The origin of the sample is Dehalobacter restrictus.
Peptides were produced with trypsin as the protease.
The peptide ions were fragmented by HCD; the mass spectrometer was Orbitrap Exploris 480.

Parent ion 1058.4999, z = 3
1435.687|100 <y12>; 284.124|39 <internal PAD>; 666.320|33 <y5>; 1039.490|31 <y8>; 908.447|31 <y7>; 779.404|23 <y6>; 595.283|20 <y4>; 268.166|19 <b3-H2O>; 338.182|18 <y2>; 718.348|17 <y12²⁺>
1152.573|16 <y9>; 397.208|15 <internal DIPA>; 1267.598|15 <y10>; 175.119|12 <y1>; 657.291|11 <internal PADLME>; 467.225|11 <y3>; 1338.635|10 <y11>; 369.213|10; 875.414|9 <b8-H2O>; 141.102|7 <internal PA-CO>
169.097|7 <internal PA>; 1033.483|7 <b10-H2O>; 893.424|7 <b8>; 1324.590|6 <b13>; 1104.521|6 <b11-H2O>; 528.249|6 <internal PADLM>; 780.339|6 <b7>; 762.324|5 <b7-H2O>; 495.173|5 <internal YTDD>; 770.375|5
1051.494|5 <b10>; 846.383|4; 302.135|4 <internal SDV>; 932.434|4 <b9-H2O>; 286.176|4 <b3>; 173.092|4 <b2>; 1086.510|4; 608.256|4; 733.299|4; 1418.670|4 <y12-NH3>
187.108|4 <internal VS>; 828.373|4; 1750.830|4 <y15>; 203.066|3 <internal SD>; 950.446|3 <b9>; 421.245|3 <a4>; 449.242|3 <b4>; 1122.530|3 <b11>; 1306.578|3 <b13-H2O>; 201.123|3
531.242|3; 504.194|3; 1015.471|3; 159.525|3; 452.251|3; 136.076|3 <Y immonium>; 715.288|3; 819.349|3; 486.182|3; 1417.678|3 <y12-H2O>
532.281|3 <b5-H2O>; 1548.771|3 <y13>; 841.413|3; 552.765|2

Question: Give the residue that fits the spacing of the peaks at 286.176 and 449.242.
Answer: With a residue mass of 163.063, tyrosine (Y) matches the gap of 163.066.

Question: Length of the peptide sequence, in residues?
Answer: It has 29 residues.

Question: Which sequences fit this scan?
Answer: ATIYTDDLGTASDVSDIPADLMELAQEYR
ID confidence: near certain

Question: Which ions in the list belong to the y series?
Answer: y1, y2, y3, y4, y5, y6, y7, y8, y9, y10, y11, y12, y13 and y15.

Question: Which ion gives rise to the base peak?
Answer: Peak at m/z 1435.687, assigned y12: the last 12 residues (PADLMELAQEYR), charge 1+.